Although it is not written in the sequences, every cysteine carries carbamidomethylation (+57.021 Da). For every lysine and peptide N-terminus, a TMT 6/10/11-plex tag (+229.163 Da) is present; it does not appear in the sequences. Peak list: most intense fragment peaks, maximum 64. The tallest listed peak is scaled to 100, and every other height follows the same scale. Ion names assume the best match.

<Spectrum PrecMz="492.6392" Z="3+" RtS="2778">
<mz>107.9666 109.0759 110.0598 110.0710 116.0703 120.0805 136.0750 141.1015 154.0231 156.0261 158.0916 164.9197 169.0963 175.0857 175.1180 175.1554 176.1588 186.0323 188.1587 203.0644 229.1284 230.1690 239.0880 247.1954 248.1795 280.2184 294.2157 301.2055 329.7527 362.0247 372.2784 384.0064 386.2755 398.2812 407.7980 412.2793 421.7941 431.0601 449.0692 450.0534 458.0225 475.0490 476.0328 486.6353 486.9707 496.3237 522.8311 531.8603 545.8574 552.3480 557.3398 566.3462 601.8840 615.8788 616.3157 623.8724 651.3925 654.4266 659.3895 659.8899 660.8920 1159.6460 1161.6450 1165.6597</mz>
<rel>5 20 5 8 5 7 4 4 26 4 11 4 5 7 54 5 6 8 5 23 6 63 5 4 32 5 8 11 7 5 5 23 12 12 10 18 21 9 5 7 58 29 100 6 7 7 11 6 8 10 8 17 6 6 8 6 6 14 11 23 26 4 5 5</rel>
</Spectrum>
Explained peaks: y1 (175.1180), b1 (301.2055), b3^2 (386.2755), b4^2 (421.7941), b5^2 (522.8311), b6^2 (566.3462), b7^2 (615.8788), b8^2 (651.3925), y1-NH3 (158.0916), y2-NH3 (229.1284), y5-H2O (616.3157), b6-H2O^2 (557.3398), precursor-H2O^3 (486.6353), cleaved tag (230.1690), precursor-H2O^3 iso1 (486.9707)
First choice: ALKAW(ox)SVAR
Certainty: 90%
Mods: oxidation on W5
Precursor error: -4.6 ppm
Cleavages seen: 7 of 8
Protein's organism: Bos taurus
Neutral mass: 1474.896 Da
Stretches of unproven order: L2-K3

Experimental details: Derived from Mus musculus. Recorded for this sample: material: CD4+ T cell blasts; extract: streptavidin affinity purification; mixed: p110δ-AviTag vs control pull-down, unstimulated vs TCR-stimulated. Protein digestion was performed with trypsin. Spectra were acquired by HCD fragmentation; the instrument was Q Exactive Plus.